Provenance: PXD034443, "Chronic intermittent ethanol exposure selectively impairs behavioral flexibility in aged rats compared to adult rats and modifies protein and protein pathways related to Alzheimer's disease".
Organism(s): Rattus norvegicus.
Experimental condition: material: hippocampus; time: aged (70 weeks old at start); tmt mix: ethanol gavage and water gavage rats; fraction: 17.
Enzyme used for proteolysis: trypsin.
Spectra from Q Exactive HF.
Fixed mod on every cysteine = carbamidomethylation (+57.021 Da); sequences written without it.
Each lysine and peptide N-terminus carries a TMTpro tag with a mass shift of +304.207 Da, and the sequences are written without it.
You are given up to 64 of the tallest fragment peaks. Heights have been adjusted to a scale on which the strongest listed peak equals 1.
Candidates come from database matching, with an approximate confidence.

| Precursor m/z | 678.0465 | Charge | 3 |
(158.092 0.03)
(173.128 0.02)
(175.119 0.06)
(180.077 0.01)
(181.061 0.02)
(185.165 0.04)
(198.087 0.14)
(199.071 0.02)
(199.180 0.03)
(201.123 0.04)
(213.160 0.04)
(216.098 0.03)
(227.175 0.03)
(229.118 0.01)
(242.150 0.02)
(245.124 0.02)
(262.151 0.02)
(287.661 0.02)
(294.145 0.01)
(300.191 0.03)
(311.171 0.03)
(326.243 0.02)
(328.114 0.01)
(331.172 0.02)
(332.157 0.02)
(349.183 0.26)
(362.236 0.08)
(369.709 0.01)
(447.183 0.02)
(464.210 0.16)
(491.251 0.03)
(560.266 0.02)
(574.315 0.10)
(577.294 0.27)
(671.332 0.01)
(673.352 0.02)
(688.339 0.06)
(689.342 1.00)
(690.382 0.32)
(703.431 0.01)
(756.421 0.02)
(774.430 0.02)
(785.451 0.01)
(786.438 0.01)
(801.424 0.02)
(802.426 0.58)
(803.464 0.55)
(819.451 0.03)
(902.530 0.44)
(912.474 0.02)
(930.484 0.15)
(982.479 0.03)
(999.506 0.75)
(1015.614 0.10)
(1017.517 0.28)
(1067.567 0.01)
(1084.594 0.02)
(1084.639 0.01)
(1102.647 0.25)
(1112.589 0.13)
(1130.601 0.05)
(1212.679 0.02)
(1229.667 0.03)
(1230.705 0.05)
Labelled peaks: y1 +R 175.119, y2 +S 262.151, y3 +S 349.183, y4 +D 464.210, y5 +L 577.294, y6 +L 690.382, y7 +L 803.464, y8 +V 902.530, y9 +L 1015.614, y10 +S 1102.647, y11 +Q 1230.705, b1 +G 362.236, b3 +PD 574.315, b4 +D 689.342, b5 +L 802.426, b6 +Q 930.484, b7 +S 1017.517, b8 +L 1130.601, b9 +V 1229.667, y1-NH3 158.092, y2-NH3 245.124, y3-H2O 331.172, y3-NH3 332.157, y4-NH3 447.183, y5-NH3 560.266, y6-NH3 673.352, y7-H2O 785.451, y7-NH3 786.438, y10-H2O 1084.639, b4-H2O 671.332, b6-H2O 912.474, b7-H2O 999.506, b8-H2O 1112.589, a5 774.430, internal-SL-CO 173.128, internal-LV-CO 185.165, internal-QS-H2O 198.087, internal-LL-CO 199.180, internal-SL 201.123, internal-LV 213.160, internal-QS 216.098, internal-LL 227.175, internal-DL 229.118, internal-LQ 242.150, internal-SLV 300.191, internal-LVL 326.243, internal-PDD 328.114
Best hit: GPDDLQSLVLLLDSSR
Assignment confidence: 99%
Close rivals: nothing close
Modifications: only the fixed ones
Molecular formula: C82[13C]7H151N21[15N]2O30
Theoretical neutral mass: 2031.1173 Da
Mass error: +0.2 ppm
Matched intensity: 94%
Backbone bonds with an ion: 14 of 15
From protein: NAD(+) hydrolase SARM1 (Sarm1, D3ZUM2)
Position in protein: 323-338
Protein's organism: Rattus norvegicus